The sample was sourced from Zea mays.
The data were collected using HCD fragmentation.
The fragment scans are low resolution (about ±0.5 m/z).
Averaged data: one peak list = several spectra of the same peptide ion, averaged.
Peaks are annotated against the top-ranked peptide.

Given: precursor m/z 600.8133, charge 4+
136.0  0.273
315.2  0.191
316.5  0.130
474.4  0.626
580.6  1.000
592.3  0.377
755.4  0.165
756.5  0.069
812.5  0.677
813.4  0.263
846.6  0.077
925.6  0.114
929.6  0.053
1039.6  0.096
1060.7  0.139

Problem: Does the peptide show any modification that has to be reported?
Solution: No, none.

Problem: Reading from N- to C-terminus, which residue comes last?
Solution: Lysine, symbol K.

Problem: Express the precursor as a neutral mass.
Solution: Using (m/z − 1.00728) × 4, the mass is 2399.224 Da.

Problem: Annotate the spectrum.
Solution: 136.0 Imm-Y, 474.4 b8^2+, 580.6 b10^2+, 592.3 y4, 755.4 y5, 756.5 y5 iso1, 812.5 y6, 813.4 y6 iso1, 846.6 b7, 925.6 y7, 929.6 b8-18, 1039.6 y8, 1060.7 b9

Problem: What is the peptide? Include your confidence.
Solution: QRPHLVDTLVMANLGYWQMK
Confidence: 0.99

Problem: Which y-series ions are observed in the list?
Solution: y4, y5, y6, y7 and y8.

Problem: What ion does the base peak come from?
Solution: m/z 580.6 is identified as b10^2+, representing the first 10 residues (QRPHLVDTLV), charge 2+.

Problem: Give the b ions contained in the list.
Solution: b7, b8, b9 and b10.